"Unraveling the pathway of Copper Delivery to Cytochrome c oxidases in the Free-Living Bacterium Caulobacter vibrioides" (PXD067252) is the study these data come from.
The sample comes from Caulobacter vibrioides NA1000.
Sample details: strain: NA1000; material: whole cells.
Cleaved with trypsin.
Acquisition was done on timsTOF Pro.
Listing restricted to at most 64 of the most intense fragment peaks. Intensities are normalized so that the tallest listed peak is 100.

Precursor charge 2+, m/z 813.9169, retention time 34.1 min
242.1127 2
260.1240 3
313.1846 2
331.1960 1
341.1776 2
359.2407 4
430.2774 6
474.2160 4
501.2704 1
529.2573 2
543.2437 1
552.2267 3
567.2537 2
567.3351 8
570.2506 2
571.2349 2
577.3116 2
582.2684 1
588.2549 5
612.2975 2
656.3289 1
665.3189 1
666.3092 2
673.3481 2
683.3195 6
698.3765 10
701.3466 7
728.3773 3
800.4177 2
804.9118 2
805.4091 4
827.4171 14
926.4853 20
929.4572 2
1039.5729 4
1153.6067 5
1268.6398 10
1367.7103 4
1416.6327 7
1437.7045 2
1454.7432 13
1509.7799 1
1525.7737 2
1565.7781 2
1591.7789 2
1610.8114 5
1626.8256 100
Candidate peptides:
  TASVDNIVEMHAAIR - 99%
Calculated mass: 1625.8195 Da; Intensity explained: 83%; Cleavages seen: 12 of 14; Taxon: Caulobacter vibrioides; Order not fixed by the main ion series: A13-R15
Fragment ions: 242.1127 b3-H2O, 260.1240 b3, 341.1776 b4-H2O, 359.2407 y3, 430.2774 y4, 474.2160 b5, 567.3351 y5, 570.2506 b6-H2O, 571.2349 b6-NH3, 577.3116 y10^2, 673.3481 a7, 698.3765 y6, 701.3466 b7, 800.4177 b8, 804.9118 prec-H2O^2, 805.4091 prec-NH3^2, 827.4171 y7, 926.4853 y8, 929.4572 b9, 1039.5729 y9, 1153.6067 y10, 1268.6398 y11, 1367.7103 y12, 1437.7045 y13-NH3, 1454.7432 y13, 1525.7737 y14, 1626.8256 prec